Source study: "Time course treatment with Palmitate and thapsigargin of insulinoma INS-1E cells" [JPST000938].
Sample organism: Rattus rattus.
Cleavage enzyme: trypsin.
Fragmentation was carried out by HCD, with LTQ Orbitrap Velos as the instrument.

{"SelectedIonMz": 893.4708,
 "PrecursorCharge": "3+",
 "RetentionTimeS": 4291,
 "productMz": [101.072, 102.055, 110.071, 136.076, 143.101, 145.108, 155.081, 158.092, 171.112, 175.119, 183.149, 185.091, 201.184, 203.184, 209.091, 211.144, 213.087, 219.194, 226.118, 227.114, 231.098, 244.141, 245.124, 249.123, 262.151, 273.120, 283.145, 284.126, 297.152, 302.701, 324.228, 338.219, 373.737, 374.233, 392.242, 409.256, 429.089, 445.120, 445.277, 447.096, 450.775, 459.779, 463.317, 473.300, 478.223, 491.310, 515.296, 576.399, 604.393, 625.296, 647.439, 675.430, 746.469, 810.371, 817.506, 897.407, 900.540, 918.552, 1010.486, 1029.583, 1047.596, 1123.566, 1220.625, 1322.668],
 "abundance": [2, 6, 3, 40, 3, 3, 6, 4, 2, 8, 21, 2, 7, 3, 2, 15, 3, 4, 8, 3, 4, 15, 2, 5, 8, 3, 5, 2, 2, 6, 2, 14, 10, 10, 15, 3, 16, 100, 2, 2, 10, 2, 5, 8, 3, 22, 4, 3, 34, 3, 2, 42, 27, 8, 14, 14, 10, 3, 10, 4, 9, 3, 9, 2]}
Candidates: {"[iTRAQ8plex]-SVLAAATEYFTPLLSGQFSESR": "99%"}
Precursor error: -0.0 ppm; Bond coverage: 17 of 21; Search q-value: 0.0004; Stretches of unproven order: Y9-T11, G16-Q17, S19-E20
Annotated peaks:
mz,ion
675.430,b4
136.076,imm(Y)
604.393,b3
746.469,b5
491.310,b2
183.149,internal PL-CO
211.144,internal PL
244.141,y2-H2O
392.242,b1
817.506,b6
897.407,y8
1010.486,y9
900.540,b7-H2O
1047.596,b8
1220.625,y11
262.151,y2
175.119,y1
810.371,y7
473.300,b2-H2O
102.055,imm(E)
249.123,internal FT
463.317,a2
231.098,y4-NH3^2
158.092,y1-NH3
1029.583,b8-H2O
625.296,y5
918.552,b7
576.399,a3
273.120,internal SGQ
478.223,y4
1123.566,y10
101.072,imm(Q)
245.124,y2-NH3
324.228,internal PLL
647.439,a4